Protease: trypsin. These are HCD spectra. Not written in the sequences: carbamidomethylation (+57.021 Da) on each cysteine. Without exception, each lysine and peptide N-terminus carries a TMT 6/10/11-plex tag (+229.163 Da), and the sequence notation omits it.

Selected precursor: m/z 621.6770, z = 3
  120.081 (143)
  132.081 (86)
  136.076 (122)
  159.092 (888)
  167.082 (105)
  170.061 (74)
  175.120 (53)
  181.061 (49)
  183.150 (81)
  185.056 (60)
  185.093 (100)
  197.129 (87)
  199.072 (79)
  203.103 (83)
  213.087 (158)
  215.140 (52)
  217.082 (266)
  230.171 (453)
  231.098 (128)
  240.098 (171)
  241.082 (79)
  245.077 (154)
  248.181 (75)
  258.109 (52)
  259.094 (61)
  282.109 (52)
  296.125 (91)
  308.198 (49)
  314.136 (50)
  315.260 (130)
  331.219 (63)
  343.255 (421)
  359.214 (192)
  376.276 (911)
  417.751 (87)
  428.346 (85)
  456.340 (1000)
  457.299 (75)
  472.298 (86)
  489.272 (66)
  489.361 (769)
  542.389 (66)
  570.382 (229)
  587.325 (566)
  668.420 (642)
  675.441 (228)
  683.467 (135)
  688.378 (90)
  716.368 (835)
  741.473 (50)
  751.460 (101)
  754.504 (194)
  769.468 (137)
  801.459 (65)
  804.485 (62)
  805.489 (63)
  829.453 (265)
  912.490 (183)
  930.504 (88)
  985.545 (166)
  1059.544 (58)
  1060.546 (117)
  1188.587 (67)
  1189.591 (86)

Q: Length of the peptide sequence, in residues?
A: Number of residues: 11.

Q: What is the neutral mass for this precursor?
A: Mass (neutral) 1862.009 Da, computed as (m/z − 1.00728) × 3.

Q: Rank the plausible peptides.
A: {"ELDELTEEWLK": "99%"}

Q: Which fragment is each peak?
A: 376.276 is y1 | 159.092 is immonium W | 716.368 is b4 | 489.361 is y2 | 587.325 is b3 | 230.171 is intact tag | 217.082 is int DE-CO | 829.453 is b5 | 675.441 is y3 | 359.214 is b1 | 912.490 is b6-H2O | 213.087 is int TE-H2O | 245.077 is int DE | 231.098 is int TE | 688.378 is a4 | 930.504 is b6 | 197.129 is int LT-H2O | 472.298 is b2 | 1189.591 is b8+i | 203.103 is int TE-CO | 241.082 is int EE-H2O | 1188.587 is b8 | 801.459 is a5 | 805.489 is y4+i | 331.219 is a1 | 804.485 is y4 | 259.094 is int EE | 1059.544 is b7 | 215.140 is int LT

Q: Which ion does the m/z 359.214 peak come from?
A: What appears at m/z 359.214 is b1, namely the first residue (E), charge 1+.